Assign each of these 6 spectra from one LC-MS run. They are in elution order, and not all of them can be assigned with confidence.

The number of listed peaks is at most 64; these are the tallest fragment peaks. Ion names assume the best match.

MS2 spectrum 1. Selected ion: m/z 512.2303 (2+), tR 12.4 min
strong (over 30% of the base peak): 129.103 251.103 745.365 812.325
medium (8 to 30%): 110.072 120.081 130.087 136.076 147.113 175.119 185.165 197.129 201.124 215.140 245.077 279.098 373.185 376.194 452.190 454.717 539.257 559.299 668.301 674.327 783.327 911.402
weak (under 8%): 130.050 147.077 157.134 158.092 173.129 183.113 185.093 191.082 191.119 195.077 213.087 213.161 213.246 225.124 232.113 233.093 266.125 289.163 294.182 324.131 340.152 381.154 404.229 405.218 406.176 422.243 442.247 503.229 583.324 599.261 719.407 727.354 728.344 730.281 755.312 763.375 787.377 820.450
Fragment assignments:
147.11 y1
294.18 y2
422.24 y3
559.30 y4
674.33 y5
745.37 y6
373.19 y6²⁺
454.72 y7²⁺
279.10 b2
730.28 b6
129.10 y1-H2O
130.09 y1-NH3
404.23 y3-H2O
405.22 y3-NH3
727.35 y6-H2O
728.34 y6-NH3
251.10 a2
503.23 p-H2O²⁺
266.13 internal HQ
324.13 internal ADH
381.15 internal DHQ
452.19 internal ADHQ
110.07 immonium H
120.08 immonium F
136.08 immonium Y
Ranking: {"DYADHQFK": "confident, 99%"}
PTMs: none
Bond coverage: 7 of 7
Order taken from the database: none

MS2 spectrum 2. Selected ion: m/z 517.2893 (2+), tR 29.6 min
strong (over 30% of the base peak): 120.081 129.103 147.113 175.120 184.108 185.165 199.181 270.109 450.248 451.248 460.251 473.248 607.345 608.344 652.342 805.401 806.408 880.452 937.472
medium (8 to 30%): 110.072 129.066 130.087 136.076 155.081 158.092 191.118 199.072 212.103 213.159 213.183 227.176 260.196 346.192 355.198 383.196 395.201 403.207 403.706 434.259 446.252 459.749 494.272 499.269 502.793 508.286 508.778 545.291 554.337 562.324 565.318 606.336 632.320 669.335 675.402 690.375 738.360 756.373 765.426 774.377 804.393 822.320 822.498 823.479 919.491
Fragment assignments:
147.11 y1
260.20 y2
434.26 y4
562.32 y5
675.40 y6
212.10 b2
774.38 b7
129.10 y1-H2O
130.09 y1-NH3
545.29 y5-NH3
669.34 b6-H2O
756.37 b7-H2O
184.11 a2
508.29 p-H2O²⁺
508.78 p-NH3²⁺
120.08 immonium F
Ranking: {"QT[-18.0106]FIQSSIK": "fairly confident, 85%", "something unlisted": "doubtful, 15%"}
PTMs: dehydration on T2
Bond coverage: 6 of 8
Order taken from the database: Q1-T2

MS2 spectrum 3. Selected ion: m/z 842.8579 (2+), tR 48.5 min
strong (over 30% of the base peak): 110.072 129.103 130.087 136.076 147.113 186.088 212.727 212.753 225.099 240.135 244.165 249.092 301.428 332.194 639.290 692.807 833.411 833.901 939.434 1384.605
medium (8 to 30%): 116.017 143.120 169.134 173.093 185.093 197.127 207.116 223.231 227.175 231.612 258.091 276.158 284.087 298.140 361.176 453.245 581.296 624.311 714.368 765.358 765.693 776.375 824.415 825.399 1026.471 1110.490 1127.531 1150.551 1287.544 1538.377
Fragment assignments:
147.11 y1
244.17 y2
776.38 y6
939.43 y7
1026.47 y8
1127.53 y9
1287.54 y10
1384.61 y11
692.81 y11²⁺
186.09 b2
129.10 y1-H2O
130.09 y1-NH3
1110.49 y9-NH3
284.09 b3-NH3
136.08 immonium Y
Ranking: {"NADPC[+57.0215]TSYGC[+57.0215]LW[+15.9949]PK": "leaning, 70%", "something unlisted": "doubtful, 30%"}

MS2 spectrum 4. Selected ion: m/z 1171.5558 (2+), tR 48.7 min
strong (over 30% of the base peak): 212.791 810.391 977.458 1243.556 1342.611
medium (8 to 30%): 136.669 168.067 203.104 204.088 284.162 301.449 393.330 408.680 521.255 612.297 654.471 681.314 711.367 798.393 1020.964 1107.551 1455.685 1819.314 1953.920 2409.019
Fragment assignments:
521.26 y5
810.39 y8
1243.56 y12
1342.61 y13
1455.69 y14
1953.92 y19
977.46 y19²⁺
1020.96 y20²⁺
203.10 b2
284.16 b3-H2O
612.30 internal PSDAQL
Ranking: {"TTVSPSDAQLVSC[+57.0215]SVSTTTGESK": "fairly confident, 90%"}
PTMs: carbamidomethylation on C13
Bond coverage: 8 of 22
Order taken from the database: P5-Q9, S12-V15, S16-T18, T19-K23

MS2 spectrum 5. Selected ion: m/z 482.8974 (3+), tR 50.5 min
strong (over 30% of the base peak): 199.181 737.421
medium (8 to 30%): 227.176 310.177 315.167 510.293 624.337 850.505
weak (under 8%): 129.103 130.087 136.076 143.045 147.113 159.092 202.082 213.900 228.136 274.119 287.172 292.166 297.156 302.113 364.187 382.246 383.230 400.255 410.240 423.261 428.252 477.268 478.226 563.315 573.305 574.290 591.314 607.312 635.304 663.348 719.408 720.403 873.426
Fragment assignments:
873.43 y7
202.08 b2
315.17 b3
478.23 y8-NH3²⁺
297.16 b3-H2O
287.17 a3
Ranking: {"NSIC[+57.0215]VFEHDIGR": "doubtful, 25%", "something unlisted": "leaning, 75%"}

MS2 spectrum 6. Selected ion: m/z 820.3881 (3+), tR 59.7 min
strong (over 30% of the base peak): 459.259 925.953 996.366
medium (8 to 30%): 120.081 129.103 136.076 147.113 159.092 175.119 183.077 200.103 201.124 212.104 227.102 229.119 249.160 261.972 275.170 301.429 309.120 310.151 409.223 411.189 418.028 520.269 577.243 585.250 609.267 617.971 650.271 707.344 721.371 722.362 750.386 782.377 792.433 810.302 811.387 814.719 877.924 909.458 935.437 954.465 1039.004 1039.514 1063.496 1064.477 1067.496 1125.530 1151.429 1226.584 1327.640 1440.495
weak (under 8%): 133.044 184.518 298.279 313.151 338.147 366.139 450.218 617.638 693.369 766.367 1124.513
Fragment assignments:
175.12 y1
409.22 y3
909.46 y7
1125.53 y9
1226.58 y10
1327.64 y11
925.95 y16²⁺
1039.00 y18²⁺
1067.50 y19²⁺
1124.51 y21²⁺
782.38 y22³⁺
212.10 b2
609.27 b7
935.44 b19-H2O²⁺
814.72 p-NH3³⁺
411.19 internal PPTD
120.08 immonium F
136.08 immonium Y
1039.51 y18²⁺ 13C
Ranking: {"[+57.0215]-GPGGGPEPPTDLTTSEVTHYSFR": "doubtful, 25%", "something unlisted": "leaning, 75%"}

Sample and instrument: Sample source (organism): Danio rerio. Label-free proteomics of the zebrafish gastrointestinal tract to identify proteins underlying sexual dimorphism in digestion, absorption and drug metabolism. Sample conditions: material: gastrointestinal tract. Cleavage enzyme: trypsin. Spectra were recorded on Q Exactive HF using HCD fragmentation.